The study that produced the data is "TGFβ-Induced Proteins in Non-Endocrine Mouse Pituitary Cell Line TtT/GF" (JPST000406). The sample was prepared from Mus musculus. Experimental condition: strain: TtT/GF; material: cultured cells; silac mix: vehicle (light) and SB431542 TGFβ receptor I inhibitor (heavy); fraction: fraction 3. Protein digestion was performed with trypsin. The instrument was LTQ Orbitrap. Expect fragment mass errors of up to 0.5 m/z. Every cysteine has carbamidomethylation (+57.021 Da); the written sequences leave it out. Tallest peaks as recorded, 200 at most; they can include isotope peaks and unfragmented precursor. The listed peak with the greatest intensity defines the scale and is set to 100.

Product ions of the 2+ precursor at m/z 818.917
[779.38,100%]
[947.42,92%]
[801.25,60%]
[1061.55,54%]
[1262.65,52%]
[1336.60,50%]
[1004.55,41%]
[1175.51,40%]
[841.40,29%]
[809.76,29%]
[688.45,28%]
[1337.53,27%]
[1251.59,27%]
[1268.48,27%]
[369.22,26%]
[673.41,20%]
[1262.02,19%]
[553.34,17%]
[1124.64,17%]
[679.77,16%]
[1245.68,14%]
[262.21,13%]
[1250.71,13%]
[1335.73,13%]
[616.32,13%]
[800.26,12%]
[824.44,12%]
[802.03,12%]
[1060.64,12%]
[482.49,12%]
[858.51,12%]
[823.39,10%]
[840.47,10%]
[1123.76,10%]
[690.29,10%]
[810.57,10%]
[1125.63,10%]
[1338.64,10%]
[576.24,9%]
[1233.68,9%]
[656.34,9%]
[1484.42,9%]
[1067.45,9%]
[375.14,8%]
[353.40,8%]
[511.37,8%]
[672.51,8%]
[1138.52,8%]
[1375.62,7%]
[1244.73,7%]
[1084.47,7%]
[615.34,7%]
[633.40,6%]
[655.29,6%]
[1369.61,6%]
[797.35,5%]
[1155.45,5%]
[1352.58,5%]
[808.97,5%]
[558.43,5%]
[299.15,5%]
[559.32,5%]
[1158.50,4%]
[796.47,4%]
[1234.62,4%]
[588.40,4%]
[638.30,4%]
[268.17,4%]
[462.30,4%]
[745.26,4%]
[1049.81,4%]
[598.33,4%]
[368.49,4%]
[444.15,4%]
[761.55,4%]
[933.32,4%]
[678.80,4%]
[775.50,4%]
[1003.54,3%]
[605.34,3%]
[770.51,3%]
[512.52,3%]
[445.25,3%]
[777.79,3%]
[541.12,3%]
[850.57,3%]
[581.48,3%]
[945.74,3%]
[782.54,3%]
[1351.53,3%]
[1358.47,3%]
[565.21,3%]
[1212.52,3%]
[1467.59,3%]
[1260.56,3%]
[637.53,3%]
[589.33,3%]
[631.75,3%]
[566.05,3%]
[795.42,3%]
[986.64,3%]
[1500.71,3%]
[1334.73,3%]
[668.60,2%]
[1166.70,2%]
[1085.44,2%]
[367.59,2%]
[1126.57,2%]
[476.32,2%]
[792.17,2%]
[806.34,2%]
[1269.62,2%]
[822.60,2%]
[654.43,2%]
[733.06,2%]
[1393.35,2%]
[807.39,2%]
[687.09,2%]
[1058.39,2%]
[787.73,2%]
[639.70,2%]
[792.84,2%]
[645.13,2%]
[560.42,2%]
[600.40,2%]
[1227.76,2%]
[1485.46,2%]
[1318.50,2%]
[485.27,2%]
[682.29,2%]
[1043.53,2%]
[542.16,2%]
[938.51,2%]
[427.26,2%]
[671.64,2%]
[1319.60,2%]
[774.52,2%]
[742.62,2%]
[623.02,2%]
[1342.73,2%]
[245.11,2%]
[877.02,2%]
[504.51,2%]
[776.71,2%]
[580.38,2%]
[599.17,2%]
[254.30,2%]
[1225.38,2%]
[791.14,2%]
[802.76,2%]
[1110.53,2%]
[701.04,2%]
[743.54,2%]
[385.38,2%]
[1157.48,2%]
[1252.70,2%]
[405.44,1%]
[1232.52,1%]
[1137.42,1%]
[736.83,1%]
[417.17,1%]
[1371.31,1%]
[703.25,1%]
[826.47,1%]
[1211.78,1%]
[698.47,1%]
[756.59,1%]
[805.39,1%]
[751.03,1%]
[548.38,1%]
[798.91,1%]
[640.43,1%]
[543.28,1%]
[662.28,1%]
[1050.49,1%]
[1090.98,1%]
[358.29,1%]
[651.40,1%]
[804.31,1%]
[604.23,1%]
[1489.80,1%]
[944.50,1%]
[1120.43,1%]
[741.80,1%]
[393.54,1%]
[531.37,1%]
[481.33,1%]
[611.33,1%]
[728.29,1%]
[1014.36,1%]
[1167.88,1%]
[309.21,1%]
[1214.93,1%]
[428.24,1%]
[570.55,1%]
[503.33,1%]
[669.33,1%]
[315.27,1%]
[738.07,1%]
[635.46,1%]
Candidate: FNISNGGPAPEAITDK[Label:13C(6)]
Match confidence: near certain
Lower-ranked matches: nothing close
Modifications: a heavy SILAC label on K16
Elemental formula: C65[13C]6H111N19O25
Explained intensity: 52%
Protein's organism: Mus musculus
Ion assignments:
  262.21 b2
  268.17 y2
  369.22 y3
  375.14 b3
  444.15 b4-H2O
  462.30 b4
  482.49 y4
  553.34 y5
  576.24 b5
  605.34 a6
  615.34 b6-H2O
  616.32 b6-NH3
  633.40 b6
  673.41 b7-NH3
  688.45 y14(2+)
  690.29 b7
  779.38 y7
  809.76 prec-H2O(2+)
  840.47 b9-H2O
  841.40 b9-NH3
  858.51 b9
  947.42 y9
  1004.55 y10
  1061.55 y11
  1067.45 b11-NH3
  1084.47 b11
  1085.44 b11+i
  1138.52 b12-NH3
  1155.45 b12
  1175.51 y12
  1245.68 y13-NH3
  1250.71 b13-H2O
  1251.59 b13-NH3
  1252.70 b13-NH3+i
  1262.65 y13
  1352.58 b14-NH3
  1369.61 b14
  1467.59 b15-NH3